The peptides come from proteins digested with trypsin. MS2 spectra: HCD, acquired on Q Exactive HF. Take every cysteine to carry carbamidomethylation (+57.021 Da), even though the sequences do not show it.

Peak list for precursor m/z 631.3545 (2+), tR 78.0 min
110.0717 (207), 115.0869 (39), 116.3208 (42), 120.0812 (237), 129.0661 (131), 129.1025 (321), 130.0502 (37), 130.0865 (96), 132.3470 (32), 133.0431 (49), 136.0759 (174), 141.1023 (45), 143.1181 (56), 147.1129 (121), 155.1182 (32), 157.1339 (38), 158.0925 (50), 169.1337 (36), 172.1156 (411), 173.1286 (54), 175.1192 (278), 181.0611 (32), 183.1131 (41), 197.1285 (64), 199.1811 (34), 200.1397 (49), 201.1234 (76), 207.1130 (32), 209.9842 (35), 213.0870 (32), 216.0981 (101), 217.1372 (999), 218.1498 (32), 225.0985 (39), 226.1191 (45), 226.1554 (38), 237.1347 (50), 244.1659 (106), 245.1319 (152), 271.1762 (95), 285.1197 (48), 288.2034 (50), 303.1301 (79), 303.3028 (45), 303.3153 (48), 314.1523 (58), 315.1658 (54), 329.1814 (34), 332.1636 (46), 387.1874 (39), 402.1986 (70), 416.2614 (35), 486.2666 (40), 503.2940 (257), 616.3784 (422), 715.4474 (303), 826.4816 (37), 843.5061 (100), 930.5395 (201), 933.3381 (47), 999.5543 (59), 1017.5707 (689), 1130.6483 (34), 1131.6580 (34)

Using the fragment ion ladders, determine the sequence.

In neutral form, the 2+ precursor at m/z 631.3545 has a mass of 1260.694 Da.

From the C-terminus, the y series, with water plus one proton (19.018) as its origin:
y1 175.1192: +156.1014 = R
y2 288.2034: +113.0842 = L/I
y3 416.2614: +128.0580 = Q
y4 503.2940: +87.0326 = S
y5 616.3784: +113.0844 = L/I
y6 715.4474: +99.0690 = V
y7 843.5061: +128.0587 = Q
y8 930.5395: +87.0334 = S
y9 1017.5707: +87.0312 = S
y10 1130.6483: +113.0776 = L/I
The gap from the last y ion to the whole peptide (MH+) is 131.05, which corresponds to M

b ions: N-terminus first, starting mass one proton (1.007):
b2 245.1319: +244.1246 = a mass that would fit F + P, or L/I + M
b3 332.1636: +87.0317 = S

The peptide in the match is MISSQVISQLR, at 1260.686 Da by calculation. These steps cannot tell L from I.

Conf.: 99%
Annotation: a2+ = 217.14 | y9+ = 1017.57 | y5+ = 616.38 | y6+ = 715.45 | y1+ = 175.12 | y4+ = 503.29 | y8+ = 930.54 | b2+ = 245.13 | internal SQ = 216.10 | y7+ = 843.51 | y2-NH3+ = 271.18 | internal SSQ = 303.13 | internal IS = 201.12 | internal SSQV = 402.20 | y9-H2O+ = 999.55 | b3-H2O+ = 314.15 | internal IS-CO = 173.13 | internal SQV = 315.17 | y1-NH3+ = 158.09 | y2+ = 288.20 | internal SSQ-H2O = 285.12 | b3+ = 332.16 | internal IS-H2O = 183.11 | y4-NH3+ = 486.27 | y7-NH3+ = 826.48 | y3+ = 416.26 | y10+ isotope = 1131.66 | y10+ = 1130.65 | internal ISQ = 329.18